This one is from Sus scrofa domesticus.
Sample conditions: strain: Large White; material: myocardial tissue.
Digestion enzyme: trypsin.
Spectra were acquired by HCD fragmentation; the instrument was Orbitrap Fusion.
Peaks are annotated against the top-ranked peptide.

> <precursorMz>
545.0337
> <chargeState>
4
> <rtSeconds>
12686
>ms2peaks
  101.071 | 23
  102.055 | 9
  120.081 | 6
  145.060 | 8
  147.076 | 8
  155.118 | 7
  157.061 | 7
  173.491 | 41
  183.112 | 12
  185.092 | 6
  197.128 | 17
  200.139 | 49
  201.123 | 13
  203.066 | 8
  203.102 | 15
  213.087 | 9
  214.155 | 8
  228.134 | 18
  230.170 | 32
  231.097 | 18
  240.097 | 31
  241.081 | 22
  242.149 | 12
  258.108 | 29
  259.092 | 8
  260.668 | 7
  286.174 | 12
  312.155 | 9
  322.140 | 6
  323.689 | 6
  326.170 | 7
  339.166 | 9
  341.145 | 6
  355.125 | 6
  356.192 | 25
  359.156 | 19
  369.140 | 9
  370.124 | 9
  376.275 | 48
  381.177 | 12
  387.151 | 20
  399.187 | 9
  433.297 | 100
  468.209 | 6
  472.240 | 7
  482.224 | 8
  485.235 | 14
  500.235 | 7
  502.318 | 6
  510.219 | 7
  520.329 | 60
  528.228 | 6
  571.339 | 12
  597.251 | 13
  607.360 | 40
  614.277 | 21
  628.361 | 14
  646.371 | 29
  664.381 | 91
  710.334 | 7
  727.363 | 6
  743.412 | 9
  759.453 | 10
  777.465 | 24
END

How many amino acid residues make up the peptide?
Peptide length = 18 residues.

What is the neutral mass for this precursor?
With 1.00728 as the proton mass, (m/z − 1.00728) × 4 = 2176.106 Da.

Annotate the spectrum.
imm(Q) at 101.071, imm(E) at 102.055, int GS at 145.060, int IS-H2O at 183.112, a2 at 200.139, int IS at 201.123, int SD at 203.066, int TE-CO at 203.102, int TE-H2O at 213.087, int LQ-CO at 214.155, b2 at 228.134, tag ion at 230.170, int TE at 231.097, int QE-H2O at 240.097, int EE-H2O at 241.081, int LQ at 242.149, int QE at 258.108, int EE at 259.092, y3++ at 260.668, y5-H2O++ at 323.689, b3-NH3 at 339.166, int TEQ-H2O at 341.145, b3 at 356.192, int TEQ at 359.156, int QEE-H2O at 369.140, y1 at 376.275, int QEE at 387.151, y2 at 433.297, b4-NH3 at 468.209, int LTEQ at 472.240, b4 at 485.235, int LQEE at 500.235, y3-H2O at 502.318, y3 at 520.329, b5-NH3 at 597.251, y4 at 607.360, b5 at 614.277, y5-H2O at 646.371, y5 at 664.381, b6-NH3 at 710.334, b6 at 727.363, y6-H2O at 759.453, y6 at 777.465

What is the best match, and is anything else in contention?
NLQEEISDLTEQLGSSGK(+229.16) (99%)